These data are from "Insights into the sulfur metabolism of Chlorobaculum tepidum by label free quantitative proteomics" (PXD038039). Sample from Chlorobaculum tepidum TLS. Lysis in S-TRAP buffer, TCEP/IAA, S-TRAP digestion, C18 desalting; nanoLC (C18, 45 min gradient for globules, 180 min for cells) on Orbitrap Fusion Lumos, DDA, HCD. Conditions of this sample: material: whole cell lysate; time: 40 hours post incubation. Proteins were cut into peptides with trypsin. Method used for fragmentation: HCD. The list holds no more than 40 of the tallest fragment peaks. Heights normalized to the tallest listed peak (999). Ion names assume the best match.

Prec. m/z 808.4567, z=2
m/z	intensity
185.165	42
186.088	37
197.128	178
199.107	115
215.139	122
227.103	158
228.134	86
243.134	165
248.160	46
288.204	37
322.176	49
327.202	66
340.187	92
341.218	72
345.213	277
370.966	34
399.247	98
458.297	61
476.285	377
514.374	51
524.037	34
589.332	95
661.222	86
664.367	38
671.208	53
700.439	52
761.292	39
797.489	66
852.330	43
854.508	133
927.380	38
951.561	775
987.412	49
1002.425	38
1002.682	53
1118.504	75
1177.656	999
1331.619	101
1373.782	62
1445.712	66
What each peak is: 288.204: y2 +LR, 514.374: y4 +IL, 700.439: y6 +GE, 797.489: y7 +P, 399.247: y7++, 854.508: y8 +G, 951.561: y9 +P, 476.285: y9++, 1177.656: y11 +PE, 589.332: y11++, 1373.782: y13 +PV, 243.134: b2 +EL, 340.187: b3 +P, 322.176: b3-H2O, 215.139: a2, 197.128: int. PV, 199.107: int. PE-CO, 227.103: int. PE
Peptide: ELPVPEPGPGEILLR (0.99)
PTMs: none; Formula: C74H122N18O22; Precursor error: +0.5 ppm; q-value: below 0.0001; Protein: Alcohol dehydrogenase, zinc-containing (CT1275, Q8KCY2); Location: 20-34; Organism: Chlorobaculum tepidum; Neutral mass: 1614.899 Da